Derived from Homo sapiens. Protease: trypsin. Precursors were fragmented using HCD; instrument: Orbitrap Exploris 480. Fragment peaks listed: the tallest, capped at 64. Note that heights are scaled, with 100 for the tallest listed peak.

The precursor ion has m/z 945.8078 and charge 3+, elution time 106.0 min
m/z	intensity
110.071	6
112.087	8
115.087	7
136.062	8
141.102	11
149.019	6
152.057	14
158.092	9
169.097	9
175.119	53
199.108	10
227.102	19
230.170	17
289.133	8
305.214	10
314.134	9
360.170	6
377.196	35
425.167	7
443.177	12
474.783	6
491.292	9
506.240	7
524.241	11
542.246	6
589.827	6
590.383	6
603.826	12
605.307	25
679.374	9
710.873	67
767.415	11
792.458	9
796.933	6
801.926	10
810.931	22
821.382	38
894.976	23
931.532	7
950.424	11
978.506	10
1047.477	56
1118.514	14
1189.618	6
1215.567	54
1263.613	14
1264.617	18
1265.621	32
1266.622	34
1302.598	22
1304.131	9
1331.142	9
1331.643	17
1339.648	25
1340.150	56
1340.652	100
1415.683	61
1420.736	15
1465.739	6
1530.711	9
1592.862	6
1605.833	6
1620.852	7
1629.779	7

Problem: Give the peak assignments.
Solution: 112.09 immonium R-NH3, 141.10 int. PA-CO, 158.09 y1-NH3, 169.10 int. PA, 175.12 y1, 199.11 int. PE-CO, 227.10 int. PE, 289.13 y2-NH3, 305.21 intact tag, 314.13 int. PES, 360.17 y3-NH3, 377.20 y3, 443.18 int. PESE, 474.78 b5^2, 491.29 b1, 506.24 y4, 524.24 y9^2, 542.25 int. PESEV, 603.83 b7^2, 605.31 y5, 679.37 b3, 710.87 b9^2, 767.42 b10^2, 792.46 b4, 801.93 b11-H2O^2, 810.93 b11^2, 821.38 y7, 894.98 b13^2, 931.53 b5-NH3, 950.42 y8, 1047.48 y9, 1118.51 y10, 1189.62 b7-NH3, 1215.57 y11, 1302.60 y12, 1415.68 y13, 1420.74 b9, 1530.71 y14, 1592.86 a11, 1620.85 b11, 1629.78 y15

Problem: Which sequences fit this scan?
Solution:
#1 (+304.21)-WSTLREEVDLSPAPESEVEAMR | firm, 99%